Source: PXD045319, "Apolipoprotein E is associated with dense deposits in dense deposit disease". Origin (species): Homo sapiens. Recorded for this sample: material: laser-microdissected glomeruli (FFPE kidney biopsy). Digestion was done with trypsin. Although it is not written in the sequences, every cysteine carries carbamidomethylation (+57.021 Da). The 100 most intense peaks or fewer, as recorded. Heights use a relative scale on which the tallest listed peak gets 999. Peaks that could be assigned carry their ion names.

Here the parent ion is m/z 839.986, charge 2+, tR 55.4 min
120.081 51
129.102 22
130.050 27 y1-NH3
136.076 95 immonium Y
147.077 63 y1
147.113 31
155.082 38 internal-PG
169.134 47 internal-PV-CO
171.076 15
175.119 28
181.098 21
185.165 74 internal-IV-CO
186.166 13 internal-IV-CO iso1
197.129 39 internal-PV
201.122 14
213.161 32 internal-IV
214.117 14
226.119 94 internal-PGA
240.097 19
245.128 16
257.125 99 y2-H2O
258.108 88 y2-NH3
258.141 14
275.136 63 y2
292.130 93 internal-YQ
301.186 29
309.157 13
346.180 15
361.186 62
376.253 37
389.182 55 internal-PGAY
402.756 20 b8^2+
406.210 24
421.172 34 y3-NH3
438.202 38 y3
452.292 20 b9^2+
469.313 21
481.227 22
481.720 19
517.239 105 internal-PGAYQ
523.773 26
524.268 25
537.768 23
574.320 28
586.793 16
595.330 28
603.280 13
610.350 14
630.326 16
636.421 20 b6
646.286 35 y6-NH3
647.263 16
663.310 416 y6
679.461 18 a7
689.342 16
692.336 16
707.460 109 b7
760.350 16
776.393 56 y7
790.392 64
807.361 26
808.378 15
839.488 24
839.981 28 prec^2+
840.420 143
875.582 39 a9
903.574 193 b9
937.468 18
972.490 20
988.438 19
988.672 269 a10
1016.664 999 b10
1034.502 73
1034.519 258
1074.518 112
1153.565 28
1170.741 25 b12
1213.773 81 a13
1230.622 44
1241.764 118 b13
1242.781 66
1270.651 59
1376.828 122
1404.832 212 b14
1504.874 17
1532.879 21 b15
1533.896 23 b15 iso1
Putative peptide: RPGIIVAPVLPGAYQQ (confidence 0.99)
Molecular formula: C78H127N21O20 | Calculated monoisotopic mass: 1677.9566 Da | Share of listed intensity explained: 67% | Bonds covered: 9 of 15 | From protein: Isoform 2 of Nebulette (NEBL, O76041-2) | Position in protein: 171-186 | Observed mass: 1677.957 Da | Order not shown by the fragments: R1-V6, P11-G12